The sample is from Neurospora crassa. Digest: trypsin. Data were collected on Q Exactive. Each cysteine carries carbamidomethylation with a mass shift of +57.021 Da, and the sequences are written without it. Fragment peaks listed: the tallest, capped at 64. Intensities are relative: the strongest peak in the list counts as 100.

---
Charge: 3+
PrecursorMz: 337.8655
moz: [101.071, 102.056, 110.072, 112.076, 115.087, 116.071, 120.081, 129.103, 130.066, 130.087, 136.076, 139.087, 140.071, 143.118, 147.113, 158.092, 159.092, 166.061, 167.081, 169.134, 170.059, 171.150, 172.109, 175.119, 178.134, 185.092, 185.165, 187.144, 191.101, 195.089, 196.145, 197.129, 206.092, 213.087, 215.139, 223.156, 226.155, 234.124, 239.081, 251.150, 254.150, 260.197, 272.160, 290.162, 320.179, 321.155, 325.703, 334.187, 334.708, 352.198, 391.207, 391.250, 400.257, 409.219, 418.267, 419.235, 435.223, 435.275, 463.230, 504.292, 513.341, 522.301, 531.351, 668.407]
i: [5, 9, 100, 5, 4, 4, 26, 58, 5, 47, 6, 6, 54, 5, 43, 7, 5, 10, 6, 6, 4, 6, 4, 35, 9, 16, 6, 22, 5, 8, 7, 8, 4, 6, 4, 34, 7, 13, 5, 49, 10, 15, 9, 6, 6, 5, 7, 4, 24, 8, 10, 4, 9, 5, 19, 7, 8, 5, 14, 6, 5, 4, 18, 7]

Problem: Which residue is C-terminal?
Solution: Lysine [K].

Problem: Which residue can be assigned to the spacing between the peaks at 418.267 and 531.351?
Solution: Measured gap 113.084 versus residue mass 113.084: a match to leucine or isoleucine (L/I).

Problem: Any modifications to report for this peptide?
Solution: Negative.

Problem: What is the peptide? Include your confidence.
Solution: ETLHIGTLK (confidence 0.90) / HLTQIPFR (confidence 0.05)
The evidence is split between these peptides.

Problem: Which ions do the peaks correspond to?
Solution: 102.06: a1 | 110.07: immonium H | 129.10: y1-H2O | 130.09: y1-NH3 | 147.11: y1 | 213.09: b2-H2O | 254.15: internal IGT-H2O | 260.20: y2 | 272.16: internal IGT | 325.70: y6-H2O++ | 334.19: internal TLH-H2O | 334.71: y6++ | 352.20: internal TLH | 391.25: y7++ | 400.26: y4-H2O | 409.22: internal HIGT | 418.27: y4 | 463.23: b4-H2O | 513.34: y5-H2O | 531.35: y5 | 668.41: y6

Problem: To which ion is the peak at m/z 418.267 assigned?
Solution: The peak at m/z 418.267 is y4: the last 4 residues (GTLK), charge 1+.

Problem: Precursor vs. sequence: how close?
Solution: The calculated m/z is 337.8660, so the error is -1.4 ppm.

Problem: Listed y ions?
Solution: y1, y2, y4, y5, y6 and y7.